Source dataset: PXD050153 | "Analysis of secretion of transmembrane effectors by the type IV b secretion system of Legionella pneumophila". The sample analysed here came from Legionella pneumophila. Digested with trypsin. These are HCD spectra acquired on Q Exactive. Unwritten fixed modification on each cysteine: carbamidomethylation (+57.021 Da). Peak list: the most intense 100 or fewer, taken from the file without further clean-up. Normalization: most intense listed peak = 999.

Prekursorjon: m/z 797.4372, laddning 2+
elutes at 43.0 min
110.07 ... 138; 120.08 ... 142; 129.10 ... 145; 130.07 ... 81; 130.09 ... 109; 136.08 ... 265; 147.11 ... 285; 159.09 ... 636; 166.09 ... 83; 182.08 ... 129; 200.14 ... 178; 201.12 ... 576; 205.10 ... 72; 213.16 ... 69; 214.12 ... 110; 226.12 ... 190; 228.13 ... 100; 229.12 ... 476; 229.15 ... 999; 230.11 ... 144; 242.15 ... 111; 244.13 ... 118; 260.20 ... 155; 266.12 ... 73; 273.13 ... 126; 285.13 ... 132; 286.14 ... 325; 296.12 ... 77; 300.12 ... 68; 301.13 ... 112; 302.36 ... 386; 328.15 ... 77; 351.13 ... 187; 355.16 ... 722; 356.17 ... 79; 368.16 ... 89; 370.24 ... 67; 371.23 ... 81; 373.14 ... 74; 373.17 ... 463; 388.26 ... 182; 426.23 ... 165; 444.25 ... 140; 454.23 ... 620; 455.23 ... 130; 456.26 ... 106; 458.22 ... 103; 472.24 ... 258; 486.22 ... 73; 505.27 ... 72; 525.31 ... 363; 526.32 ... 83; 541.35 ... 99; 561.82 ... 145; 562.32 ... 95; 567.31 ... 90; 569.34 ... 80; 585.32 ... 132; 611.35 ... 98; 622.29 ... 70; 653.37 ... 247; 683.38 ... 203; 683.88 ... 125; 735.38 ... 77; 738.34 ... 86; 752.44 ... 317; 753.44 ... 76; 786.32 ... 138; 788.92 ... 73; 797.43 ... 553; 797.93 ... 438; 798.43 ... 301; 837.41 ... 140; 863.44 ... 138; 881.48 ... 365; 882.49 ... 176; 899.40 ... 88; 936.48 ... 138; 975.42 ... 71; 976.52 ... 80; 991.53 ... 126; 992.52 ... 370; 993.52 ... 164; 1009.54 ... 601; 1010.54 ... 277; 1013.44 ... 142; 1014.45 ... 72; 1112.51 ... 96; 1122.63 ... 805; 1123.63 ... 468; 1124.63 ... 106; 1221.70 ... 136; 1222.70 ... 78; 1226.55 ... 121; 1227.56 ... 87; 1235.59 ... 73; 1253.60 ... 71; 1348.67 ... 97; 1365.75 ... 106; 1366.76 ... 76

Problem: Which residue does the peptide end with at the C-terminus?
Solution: K (lysine).

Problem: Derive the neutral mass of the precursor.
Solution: Applying (m/z − 1.00728) × 2 yields 1592.860 Da.

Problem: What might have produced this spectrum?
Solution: DLGSVIQEVQHQIK 99%

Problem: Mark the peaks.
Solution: y1 at 147.11; y2 at 260.20; y3 at 388.26; y4 at 525.31; y5 at 653.37; y6 at 752.44; y7 at 881.48; y8 at 1009.54; y8²⁺ at 505.27; y9 at 1122.63; y9²⁺ at 561.82; y10 at 1221.70; y10²⁺ at 611.35; y12 at 1365.75; y12²⁺ at 683.38; b2 at 229.12; b3 at 286.14; b4 at 373.17; b5 at 472.24; b6 at 585.32; y1-H2O at 129.10; y1-NH3 at 130.09; y3-H2O at 370.24; y3-NH3 at 371.23; y8-H2O at 991.53; y8-NH3 at 992.52; b4-H2O at 355.16; b5-H2O at 454.23; b6-H2O at 567.31; a2 at 201.12; a5 at 444.25; prec-NH3²⁺ at 788.92; prec²⁺ at 797.43; int VQ-CO at 200.14; int VI at 213.16; int GSV-H2O at 226.12; int VQ at 228.13; int IQ at 242.15; int GSV at 244.13; int QH at 266.12; Imm-H at 110.07; b4-H2O M+1 at 356.17; b5-H2O M+1 at 455.23; y4 M+1 at 526.32; y9²⁺ M+1 at 562.32; y12²⁺ M+1 at 683.88; y6 M+1 at 753.44; prec²⁺ M+1 at 797.93; prec²⁺ M+2 at 798.43; y7 M+1 at 882.49; y8-NH3 M+1 at 993.52; y8 M+1 at 1010.54; y9 M+1 at 1123.63; y9 M+2 at 1124.63; y10 M+1 at 1222.70

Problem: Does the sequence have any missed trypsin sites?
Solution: None.

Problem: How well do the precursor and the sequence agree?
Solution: The m/z should be 797.4334 in theory, so the error is +4.8 ppm.

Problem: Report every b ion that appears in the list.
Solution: b2, b3, b4, b5 and b6.

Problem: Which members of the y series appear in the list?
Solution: y1, y2, y3, y4, y5, y6, y7, y8, y9, y10 and y12.